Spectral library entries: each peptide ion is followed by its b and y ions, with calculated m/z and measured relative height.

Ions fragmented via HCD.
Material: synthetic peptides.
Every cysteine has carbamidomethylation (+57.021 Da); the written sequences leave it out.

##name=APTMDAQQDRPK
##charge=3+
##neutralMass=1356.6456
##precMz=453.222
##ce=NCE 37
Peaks
147.113 <22> y1
169.097 <28> b2
200.637 <7> y3++
244.166 <28> y2
258.150 <4> y4++
270.145 <10> b3
386.209 <4> y6++
400.267 <62> y3
421.728 <20> y7++
479.241 <18> y8++
515.294 <57> y4
516.212 <24> b5
544.761 <11> y9++
595.285 <19> y10++
643.352 <100> y5
643.812 <3> y11++
771.411 <37> y6
842.448 <55> y7
957.475 <75> y8
1088.515 <18> y9
1189.563 <8> y10
//

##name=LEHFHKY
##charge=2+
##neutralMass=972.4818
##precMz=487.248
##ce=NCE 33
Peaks
182.081 <87> y1
243.134 <31> b2
310.176 <83> y2
366.185 <100> y5++
380.193 <65> b3
396.711 <52> b6++
430.706 <23> y6++
447.235 <69> y3
527.261 <26> b4
594.303 <43> y4
664.320 <17> b5
731.362 <61> y5
792.415 <12> b6
860.405 <20> y6
//

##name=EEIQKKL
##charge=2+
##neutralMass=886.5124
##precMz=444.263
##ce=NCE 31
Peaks
132.102 <45> y1
259.092 <70> b2
260.197 <100> y2
315.221 <76> y5++
378.716 <80> b6++
388.292 <61> y3
516.350 <61> y4
629.434 <92> y5
756.425 <69> b6
//

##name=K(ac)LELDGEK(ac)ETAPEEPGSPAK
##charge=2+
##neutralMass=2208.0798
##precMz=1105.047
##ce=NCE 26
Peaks
284.197 <23> b2
315.203 <22> y3
413.239 <31> b3
526.324 <5> b4
556.309 <63> y6
641.350 <13> b5
685.352 <6> y7
827.415 <13> b7
911.447 <100> y9
982.484 <27> y10
997.520 <10> b8
1083.532 <26> y11
1126.563 <12> b9
1212.574 <20> y12
1227.610 <5> b10
1298.647 <20> b11
1382.680 <20> y13
1568.744 <21> y15
1653.785 <5> b14
1683.771 <15> y16
//

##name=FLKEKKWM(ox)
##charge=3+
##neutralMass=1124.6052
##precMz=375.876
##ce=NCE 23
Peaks
166.053 <8> y1
261.160 <3> b2
304.665 <3> y4++
323.700 <2> b5++
352.133 <3> y2
369.186 <2> y5++
387.747 <2> b6++
433.234 <58> y6++
480.228 <3> y3
480.787 <6> b7++
489.776 <100> y7++
518.297 <2> b4
608.323 <3> y4
737.365 <8> y5
//

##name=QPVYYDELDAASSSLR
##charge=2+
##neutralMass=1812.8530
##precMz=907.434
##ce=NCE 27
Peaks
175.119 <10> y1
288.203 <5> y2
325.187 <21> b3
375.235 <5> y3
462.267 <10> y4
488.250 <5> b4
549.299 <30> y5
620.336 <22> y6
651.314 <5> b5
691.373 <44> y7
745.344 <8> y13++
806.400 <49> y8
843.404 <20> y15++
919.484 <39> y9
1048.527 <41> y10
1163.554 <100> y11
1326.617 <63> y12
1489.681 <34> y13
1588.749 <19> y14
//

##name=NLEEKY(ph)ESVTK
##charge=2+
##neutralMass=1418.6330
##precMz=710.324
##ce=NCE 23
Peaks
147.113 <33> y1
228.134 <63> b2
248.160 <86> y2
347.229 <6> y3
357.177 <44> b3
434.261 <34> y4
486.219 <29> b4
532.239 <8> y8++
596.760 <100> y9++
637.271 <18> b10++
653.302 <48> y10++
806.333 <49> y6
857.344 <7> b6
934.428 <41> y7
986.387 <27> b7
1063.471 <51> y8
1073.419 <6> b8
1172.487 <59> b9
1192.513 <44> y9
1273.535 <23> b10
//

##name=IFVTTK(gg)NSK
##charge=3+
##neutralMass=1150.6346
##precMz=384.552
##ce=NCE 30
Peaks
147.113 <13> y1
234.145 <13> y2
261.160 <41> b2
346.190 <6> y5++
348.188 <42> y3
360.228 <3> b3
396.714 <11> y6++
446.248 <3> y7++
461.276 <1> b4
590.326 <31> y4
691.373 <56> y5
792.421 <100> y6
891.489 <8> y7
//